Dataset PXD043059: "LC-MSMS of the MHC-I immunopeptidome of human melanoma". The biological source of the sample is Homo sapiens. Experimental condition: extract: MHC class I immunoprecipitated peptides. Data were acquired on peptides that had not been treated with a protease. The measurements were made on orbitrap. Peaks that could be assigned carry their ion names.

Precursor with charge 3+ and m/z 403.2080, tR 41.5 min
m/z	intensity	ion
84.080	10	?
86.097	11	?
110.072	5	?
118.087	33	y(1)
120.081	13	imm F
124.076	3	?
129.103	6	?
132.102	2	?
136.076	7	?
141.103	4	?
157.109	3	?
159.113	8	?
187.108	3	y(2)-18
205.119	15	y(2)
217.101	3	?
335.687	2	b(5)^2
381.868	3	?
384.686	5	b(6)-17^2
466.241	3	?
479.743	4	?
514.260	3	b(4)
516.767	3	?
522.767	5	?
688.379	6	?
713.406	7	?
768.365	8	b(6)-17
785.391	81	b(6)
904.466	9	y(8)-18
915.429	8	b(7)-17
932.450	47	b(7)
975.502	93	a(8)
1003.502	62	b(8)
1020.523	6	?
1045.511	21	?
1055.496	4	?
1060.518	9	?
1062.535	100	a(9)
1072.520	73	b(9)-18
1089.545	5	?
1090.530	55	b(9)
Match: REVERDFASV
Posterior probability: 0.99
Modified residues: none
Chemical formula: C51H82N16O18
Calculated monoisotopic mass: 1206.5993 Da
Explained intensity: 81%
Bonds covered: 6 of 9
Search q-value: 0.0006
Protein match: Small G protein signaling modulator 3 (SGSM3, Q96HU1)
Location: 598-607
Organism: Homo sapiens
Precursor neutral mass: 1206.602 Da
Order not fixed by the main ion series: R1-E4